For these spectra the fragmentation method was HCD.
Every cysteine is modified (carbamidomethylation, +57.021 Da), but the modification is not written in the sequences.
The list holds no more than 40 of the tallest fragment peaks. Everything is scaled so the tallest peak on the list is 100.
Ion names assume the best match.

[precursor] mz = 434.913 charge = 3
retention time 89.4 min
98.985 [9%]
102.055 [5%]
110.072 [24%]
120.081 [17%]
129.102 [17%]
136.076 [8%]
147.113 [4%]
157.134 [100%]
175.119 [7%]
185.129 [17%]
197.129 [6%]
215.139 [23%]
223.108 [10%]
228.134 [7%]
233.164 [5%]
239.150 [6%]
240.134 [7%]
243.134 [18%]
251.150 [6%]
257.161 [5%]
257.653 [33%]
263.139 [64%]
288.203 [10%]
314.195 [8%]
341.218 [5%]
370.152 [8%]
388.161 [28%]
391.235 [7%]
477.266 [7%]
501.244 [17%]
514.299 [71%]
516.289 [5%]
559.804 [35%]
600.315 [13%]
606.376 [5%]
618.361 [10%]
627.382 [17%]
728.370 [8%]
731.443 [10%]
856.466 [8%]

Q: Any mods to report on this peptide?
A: None.

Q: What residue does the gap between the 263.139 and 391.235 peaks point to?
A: The observed gap, 128.096, agrees with the residue mass of lysine (K), 128.095.

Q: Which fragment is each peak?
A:
157.134: a2
263.139: y2
559.804: y9 2+
388.161: internal-SYH
110.072: imm. H
501.244: internal-ISYH
120.081: imm. F
185.129: b2
731.443: y6
618.361: y5
136.076: imm. Y
370.152: internal-SYH-H2O
391.235: y3
228.134: internal-VQ
251.150: internal-HL
257.161: internal-QK
341.218: internal-LVQ
516.289: y8 2+

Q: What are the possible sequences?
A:
- AISYHLVQKPF | confident, 99%